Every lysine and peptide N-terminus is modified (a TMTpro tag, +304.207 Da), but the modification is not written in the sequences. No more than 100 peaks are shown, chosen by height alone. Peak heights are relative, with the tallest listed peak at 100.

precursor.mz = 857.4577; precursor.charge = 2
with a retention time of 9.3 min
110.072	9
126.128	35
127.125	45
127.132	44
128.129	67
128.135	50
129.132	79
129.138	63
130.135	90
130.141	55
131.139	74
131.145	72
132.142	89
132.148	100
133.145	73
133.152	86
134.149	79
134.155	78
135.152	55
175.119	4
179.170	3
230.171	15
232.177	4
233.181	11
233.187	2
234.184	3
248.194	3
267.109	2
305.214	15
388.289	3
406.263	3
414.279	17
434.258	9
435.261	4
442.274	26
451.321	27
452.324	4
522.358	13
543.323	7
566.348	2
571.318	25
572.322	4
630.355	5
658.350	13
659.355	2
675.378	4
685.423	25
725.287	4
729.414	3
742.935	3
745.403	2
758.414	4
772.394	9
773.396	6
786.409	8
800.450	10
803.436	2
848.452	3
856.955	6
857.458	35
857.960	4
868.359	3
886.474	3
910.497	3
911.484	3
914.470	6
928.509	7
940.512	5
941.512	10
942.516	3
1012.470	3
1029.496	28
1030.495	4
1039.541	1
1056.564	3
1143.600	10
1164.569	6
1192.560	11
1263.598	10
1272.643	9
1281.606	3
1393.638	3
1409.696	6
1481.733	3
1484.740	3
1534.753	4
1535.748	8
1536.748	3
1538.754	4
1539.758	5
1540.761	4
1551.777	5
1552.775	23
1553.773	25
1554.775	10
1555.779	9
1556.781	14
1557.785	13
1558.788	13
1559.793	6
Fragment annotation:
  132.148 tag reporter
  130.135 tag reporter
  132.142 tag reporter
  133.152 tag reporter
  129.132 tag reporter
  134.149 tag reporter
  134.155 tag reporter
  131.139 tag reporter
  133.145 tag reporter
  131.145 tag reporter
  128.129 tag reporter
  129.138 tag reporter
  135.152 tag reporter
  130.141 tag reporter
  128.135 tag reporter
  127.125 tag reporter
  127.132 tag reporter
  857.458 precursor^2
  126.128 tag reporter
  1029.496 b(6)
  451.321 y(1)
  442.274 b(1)
  571.318 b(2)
  685.423 y(3)
  414.279 a(1)
  305.214 whole tag
  522.358 y(2)
  658.350 b(3)
  1192.560 b(7)
  1263.598 b(8)
  800.450 y(4)
  1143.600 y(7)
  110.072 Imm-H
  1272.643 y(8)
  786.409 b(4)
  543.323 a(2)
  928.509 y(5)
  914.470 b(5)
  1164.569 a(7)
  630.355 a(3)
  758.414 a(4)
  857.960 precursor^2 13C
  572.322 b(2) 13C
  452.324 y(1) 13C
  1030.495 b(6) 13C
  1056.564 y(6)
  1012.470 b(6)-NH3
  848.452 precursor-H2O^2
  911.484 y(5)-NH3
  886.474 a(5)
  910.497 y(5)-H2O
  659.355 b(3) 13C
  1039.541 y(6)-NH3
Putative IDs:
#1 HESQQDYAK (99%)
Formula: C62[13C]14H118N16[15N]4O24; Precursor mass error: +1.7 ppm; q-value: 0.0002; Protein match: Src substrate cortactin (Cttn, Q60598); Residues: 296-304

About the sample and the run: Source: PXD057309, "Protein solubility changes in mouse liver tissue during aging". This one is from Mus musculus. Sample conditions: run type: fraction series; material: liver; fraction: 22. Digestion: trypsin. Note that the data were acquired on Orbitrap Exploris 480 with HCD fragmentation.